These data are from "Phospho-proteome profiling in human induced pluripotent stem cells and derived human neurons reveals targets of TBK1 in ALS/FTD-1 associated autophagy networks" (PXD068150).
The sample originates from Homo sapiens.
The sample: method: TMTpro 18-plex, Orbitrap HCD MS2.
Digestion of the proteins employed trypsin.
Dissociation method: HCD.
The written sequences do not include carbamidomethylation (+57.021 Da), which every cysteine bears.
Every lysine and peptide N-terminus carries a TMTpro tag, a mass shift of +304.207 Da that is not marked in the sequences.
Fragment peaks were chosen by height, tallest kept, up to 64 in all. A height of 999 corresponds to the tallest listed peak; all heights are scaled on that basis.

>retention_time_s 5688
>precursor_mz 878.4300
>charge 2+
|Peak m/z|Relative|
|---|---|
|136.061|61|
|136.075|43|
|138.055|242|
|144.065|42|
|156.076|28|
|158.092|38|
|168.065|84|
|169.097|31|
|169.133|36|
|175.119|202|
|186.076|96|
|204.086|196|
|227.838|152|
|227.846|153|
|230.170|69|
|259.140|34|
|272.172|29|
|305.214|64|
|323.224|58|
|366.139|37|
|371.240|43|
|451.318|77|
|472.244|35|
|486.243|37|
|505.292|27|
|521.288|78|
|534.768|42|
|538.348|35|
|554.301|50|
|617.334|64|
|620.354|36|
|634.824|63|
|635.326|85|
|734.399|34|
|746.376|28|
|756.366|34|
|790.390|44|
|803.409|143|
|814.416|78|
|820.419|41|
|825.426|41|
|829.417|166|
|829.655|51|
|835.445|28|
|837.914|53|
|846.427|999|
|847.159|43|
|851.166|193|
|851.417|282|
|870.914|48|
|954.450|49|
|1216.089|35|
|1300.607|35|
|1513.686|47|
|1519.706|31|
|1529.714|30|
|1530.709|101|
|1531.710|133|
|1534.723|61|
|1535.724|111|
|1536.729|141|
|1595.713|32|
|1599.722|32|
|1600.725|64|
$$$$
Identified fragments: 175.119 y1 | 617.334 y5 | 746.376 y6 | 521.288 b2 | 620.354 b3 | 734.399 b4 | 158.092 y1-NH3 | 259.140 y2-NH3 | 371.240 y3-H2O | 829.417 y7-CH4SO | 1300.607 y11-CH4SO | 846.427 parent-CH4SO 2+ | 305.214 tag ion
Top candidate: SEVNEM[Oxidation]ENNLTR
P(correct): 99%
Chemical formula: C64[13C]7H119N19[15N]2O28S
Calculated mass: 1754.8430 Da
Precursor error: +1.4 ppm
Explained intensity: 33%
Backbone bonds with an ion: 6 of 11
From protein: TGF-beta-activated kinase 1 and MAP3K7-binding protein 2 (TAB2, Q9NYJ8)
Order taken from the database: S1-E2, E5-M6, N8-T11